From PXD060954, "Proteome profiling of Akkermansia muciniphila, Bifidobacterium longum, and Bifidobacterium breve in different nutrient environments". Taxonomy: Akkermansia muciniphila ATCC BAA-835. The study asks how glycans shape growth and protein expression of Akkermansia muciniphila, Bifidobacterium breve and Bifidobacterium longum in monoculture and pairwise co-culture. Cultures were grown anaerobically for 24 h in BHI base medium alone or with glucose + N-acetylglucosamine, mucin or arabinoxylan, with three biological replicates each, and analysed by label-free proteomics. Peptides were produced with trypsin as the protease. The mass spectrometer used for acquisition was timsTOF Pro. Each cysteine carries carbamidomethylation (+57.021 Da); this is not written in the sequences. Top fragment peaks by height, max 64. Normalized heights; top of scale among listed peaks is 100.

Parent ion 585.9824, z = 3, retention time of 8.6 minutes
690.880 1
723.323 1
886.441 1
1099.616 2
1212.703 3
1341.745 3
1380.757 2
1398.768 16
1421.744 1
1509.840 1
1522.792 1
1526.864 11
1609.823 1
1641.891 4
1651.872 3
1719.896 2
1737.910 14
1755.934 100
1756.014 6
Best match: NDKGEIIRPQAAAGTSK
ID confidence: weak
Also possible: NDKGEIIRPQAATGASK (weak)
Another sequence also explains some of the peaks.
Measured neutral mass: 1754.925 Da
Peak labels for the first candidate:
690.880 1 y14-H2O++
723.323 1 ?
886.441 1 ?
1099.616 2 y11
1212.703 3 y12
1341.745 3 y13
1380.757 2 y14-H2O
1398.768 16 y14
1421.744 1 b14
1509.840 1 y15-NH3
1522.792 1 b15
1526.864 11 y15
1609.823 1 b16
1641.891 4 y16
1651.872 3 ?
1719.896 2 ?
1737.910 14 ?
1755.934 100 precursor
1756.014 6 ?